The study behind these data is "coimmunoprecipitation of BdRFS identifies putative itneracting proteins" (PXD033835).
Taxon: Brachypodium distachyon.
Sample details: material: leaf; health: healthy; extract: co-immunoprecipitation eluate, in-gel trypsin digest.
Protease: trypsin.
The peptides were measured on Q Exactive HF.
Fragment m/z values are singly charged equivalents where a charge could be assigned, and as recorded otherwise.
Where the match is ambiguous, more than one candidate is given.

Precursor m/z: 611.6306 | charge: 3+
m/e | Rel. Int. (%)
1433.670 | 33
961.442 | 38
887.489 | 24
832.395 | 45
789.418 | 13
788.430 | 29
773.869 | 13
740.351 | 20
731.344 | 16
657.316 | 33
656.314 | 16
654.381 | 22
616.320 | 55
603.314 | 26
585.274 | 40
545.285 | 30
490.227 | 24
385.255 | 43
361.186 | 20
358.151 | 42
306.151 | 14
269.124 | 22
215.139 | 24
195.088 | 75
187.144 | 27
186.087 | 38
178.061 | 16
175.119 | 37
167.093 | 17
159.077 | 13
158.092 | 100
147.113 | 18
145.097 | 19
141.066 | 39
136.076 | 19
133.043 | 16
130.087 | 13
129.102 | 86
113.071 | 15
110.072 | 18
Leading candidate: NATLTNEKETDAC(+57.02)PIR, secure
PTMs: carbamidomethylation on C13; Chemical formula: C74H125N23O29S; Error: -1.9 ppm; Bond coverage: 10 of 15; Order not fixed by the main ion series: N1-A2, T5-K8, P14-I15
Fragment ions: immonium C(cam) = 133.043, a2 = 158.092, y1 = 175.119, b2 = 186.087, b3-H2O = 269.124, y3 = 385.255, y4 = 545.285, y5 = 616.320, y6 = 731.344, y13^2 = 773.869, y7 = 832.395, y8 = 961.442, y12 = 1433.670